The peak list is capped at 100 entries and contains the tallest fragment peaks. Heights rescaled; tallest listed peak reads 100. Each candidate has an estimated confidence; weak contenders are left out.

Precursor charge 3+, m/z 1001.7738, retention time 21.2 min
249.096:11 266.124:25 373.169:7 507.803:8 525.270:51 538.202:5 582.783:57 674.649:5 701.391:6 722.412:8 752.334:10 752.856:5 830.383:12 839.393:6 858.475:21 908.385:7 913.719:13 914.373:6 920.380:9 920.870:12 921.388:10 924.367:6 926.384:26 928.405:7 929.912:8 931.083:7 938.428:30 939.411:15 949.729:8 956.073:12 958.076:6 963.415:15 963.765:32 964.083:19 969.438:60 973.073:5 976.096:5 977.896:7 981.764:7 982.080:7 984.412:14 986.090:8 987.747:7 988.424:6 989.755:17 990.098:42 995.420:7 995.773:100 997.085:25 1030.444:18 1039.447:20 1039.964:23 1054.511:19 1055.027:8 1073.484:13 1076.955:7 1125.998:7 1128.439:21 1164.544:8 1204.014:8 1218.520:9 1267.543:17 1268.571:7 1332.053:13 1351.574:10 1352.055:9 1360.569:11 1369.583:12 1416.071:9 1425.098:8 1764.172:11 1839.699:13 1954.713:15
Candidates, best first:
  HQGSSVSQDSDSERHSDDSERLSGSASR | very likely
Mods: none | Elemental formula: C114H183N43O53 | Matched intensity: 45% | Bonds covered: 8 of 27 | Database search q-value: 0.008 | Organism: Homo sapiens
Fragment annotation: 525.27 (y(10)^2), 1164.54 (y(11)), 582.78 (y(11)^2), 752.33 (y(14)^2), 830.38 (y(15)^2), 938.43 (y(17)^2), 1039.45 (y(19)^2), 1369.58 (y(26)^2), 956.07 (y(27)^3), 266.12 (b(2)), 926.38 (b(9)), 1128.44 (b(11)), 1839.70 (b(17)), 920.38 (b(17)^2), 977.90 (b(18)^2), 929.91 (y(17)-17^2), 1030.44 (y(19)-18^2), 1332.05 (y(25)-18^2), 1360.57 (y(26)-18^2), 1425.10 (y(27)-17^2), 249.10 (b(2)-17), 908.39 (b(9)-18), 995.42 (b(10)-18), 995.77 (precursor-18^3)

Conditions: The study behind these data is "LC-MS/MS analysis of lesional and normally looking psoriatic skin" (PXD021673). The material is from Homo sapiens. Conditions of this sample: material: healthy skin; clinical group: healthy volunteer. Enzyme used for proteolysis: trypsin. These are HCD spectra acquired on Q Exactive.